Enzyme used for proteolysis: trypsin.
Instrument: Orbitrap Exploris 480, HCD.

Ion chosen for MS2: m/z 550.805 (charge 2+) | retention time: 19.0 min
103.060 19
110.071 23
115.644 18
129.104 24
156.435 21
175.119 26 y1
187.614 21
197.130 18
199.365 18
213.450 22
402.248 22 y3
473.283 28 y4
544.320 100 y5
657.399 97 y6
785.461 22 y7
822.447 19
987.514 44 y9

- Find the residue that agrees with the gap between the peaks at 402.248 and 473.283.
  The step is 71.035; alanine (A) has residue mass 71.037 and matches it.

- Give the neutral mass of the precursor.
  Taking the proton mass 1.00728 off the m/z and then multiplying by 2 gives 1099.595 Da.

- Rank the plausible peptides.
  LSDQLAALNR (prob. 99%)

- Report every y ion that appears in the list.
  y1, y3, y4, y5, y6, y7 and y9.

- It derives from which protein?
  UPF0246 protein CPZ25_008660 (CPZ25_008660, A0A4P9C7A5), residues 51 to 60.

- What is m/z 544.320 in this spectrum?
  m/z 544.320 = y5; the last 5 residues (AALNR), charge 1+.

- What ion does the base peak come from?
  m/z 544.320: y5, the last 5 residues (AALNR), charge 1+.